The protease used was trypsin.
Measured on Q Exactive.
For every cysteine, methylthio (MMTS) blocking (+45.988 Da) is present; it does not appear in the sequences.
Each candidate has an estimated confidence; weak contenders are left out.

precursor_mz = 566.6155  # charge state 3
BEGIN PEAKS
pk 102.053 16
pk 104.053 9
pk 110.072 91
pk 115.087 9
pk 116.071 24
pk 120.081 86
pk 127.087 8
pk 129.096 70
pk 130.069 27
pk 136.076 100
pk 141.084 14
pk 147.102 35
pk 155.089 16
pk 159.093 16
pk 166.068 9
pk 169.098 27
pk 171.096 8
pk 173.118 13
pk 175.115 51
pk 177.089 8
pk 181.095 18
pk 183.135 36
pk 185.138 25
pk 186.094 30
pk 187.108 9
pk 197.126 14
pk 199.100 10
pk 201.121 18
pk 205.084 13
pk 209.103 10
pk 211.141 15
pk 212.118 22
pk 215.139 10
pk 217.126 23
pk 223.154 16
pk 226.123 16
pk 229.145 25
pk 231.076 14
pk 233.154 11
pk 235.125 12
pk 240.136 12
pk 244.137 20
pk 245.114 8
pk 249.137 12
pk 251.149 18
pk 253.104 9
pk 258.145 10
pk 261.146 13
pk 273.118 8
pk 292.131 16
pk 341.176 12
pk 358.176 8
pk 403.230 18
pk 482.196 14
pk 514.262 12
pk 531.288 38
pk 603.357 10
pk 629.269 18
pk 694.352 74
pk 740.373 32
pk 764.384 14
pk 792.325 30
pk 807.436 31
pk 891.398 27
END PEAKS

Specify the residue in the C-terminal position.
Arginine, i.e. R.

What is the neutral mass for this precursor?
Take the m/z, subtract 1.00728, multiply what remains by 3, and you get 1696.825 Da.

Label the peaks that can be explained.
110.072 imm(H), 120.081 imm(F), 136.076 imm(Y), 273.118 y2-NH3, 403.230 y3, 482.196 b5, 514.262 y4-NH3, 531.288 y4, 629.269 b6, 694.352 y5, 792.325 b7, 807.436 y6, 891.398 b8

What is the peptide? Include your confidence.
GTAHDFYVIYQLDR (prob. 0.99)

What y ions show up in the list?
y3, y4, y5 and y6.

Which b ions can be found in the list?
b5, b6, b7 and b8.